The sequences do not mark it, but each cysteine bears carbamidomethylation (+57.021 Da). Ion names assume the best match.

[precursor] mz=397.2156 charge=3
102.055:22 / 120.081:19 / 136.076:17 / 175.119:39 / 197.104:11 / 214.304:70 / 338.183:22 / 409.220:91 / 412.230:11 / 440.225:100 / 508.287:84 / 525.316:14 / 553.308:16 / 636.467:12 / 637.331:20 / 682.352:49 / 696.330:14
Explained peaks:
440.225: b4
409.220: y3
508.287: y4
682.352: b6
175.119: y1
338.183: y2
102.055: immonium E
637.331: y5
136.076: immonium Y
553.308: b5
525.316: a5
412.230: a4
197.104: b2-NH3
Match: GRPEIEVAYR (0.99)
Mods: none
Monoisotopic mass: 1188.6251 Da
Precursor error: -0.1 ppm
Intensity explained: 81%
Protein match: Follistatin (FST, A0A2B4T2X2)
Species: Stylophora pistillata

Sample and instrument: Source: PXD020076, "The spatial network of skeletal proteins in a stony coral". Sample: Stylophora pistillata. Recorded for this sample: material: skeleton (cleaned skeletal powder); treatment: BS3 cross-linking; extract: EDTA-soluble skeletal organic matrix. Proteolysis was carried out with trypsin. Spectrometer: Q Exactive HF.